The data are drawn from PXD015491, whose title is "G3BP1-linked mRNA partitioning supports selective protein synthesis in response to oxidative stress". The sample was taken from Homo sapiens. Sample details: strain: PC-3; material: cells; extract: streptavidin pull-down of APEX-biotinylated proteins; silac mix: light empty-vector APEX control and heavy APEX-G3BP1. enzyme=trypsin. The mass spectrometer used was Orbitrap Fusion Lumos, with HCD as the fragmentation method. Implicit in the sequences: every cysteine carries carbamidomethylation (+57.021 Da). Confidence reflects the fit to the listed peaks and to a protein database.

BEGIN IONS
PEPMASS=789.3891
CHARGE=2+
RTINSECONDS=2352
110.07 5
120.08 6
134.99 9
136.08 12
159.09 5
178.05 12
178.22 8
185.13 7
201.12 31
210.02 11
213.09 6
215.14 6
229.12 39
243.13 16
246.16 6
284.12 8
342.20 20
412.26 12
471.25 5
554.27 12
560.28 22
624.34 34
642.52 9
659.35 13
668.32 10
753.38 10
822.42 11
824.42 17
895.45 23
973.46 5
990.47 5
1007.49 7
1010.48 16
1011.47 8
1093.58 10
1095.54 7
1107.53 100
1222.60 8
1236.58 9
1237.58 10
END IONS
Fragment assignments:
| m/z | ion |
|---|---|
| 185.13 | y1 +R(+10.01) |
| 412.26 | y3 +VQ |
| 624.34 | y5 +PD |
| 753.38 | y6 +E |
| 824.42 | y7 +A |
| 895.45 | y8 +A |
| 1010.48 | y9 +D |
| 1107.53 | y10 +P |
| 554.27 | y10^2+ |
| 1236.58 | y11 +E |
| 229.12 | b2 +DI |
| 342.20 | b3 +L |
| 471.25 | b4 +E |
| 201.12 | a2 |
| 213.09 | PD internal |
| 215.14 | LE-CO internal |
| 243.13 | LE internal |
| 284.12 | PDA internal |
| 1237.58 | y11 M+1 |
Proposed peptides:
* DILEPDAAEPDVQR(+10.01) (secure)
Elemental formula: C60[13C]6H106N14[15N]4O26; Theoretical neutral mass: 1576.7608 Da; Precursor error: +1.8 ppm; Measured neutral mass: 1576.764 Da; Order not shown by the fragments: D1-I2, P10-D11, V12-Q13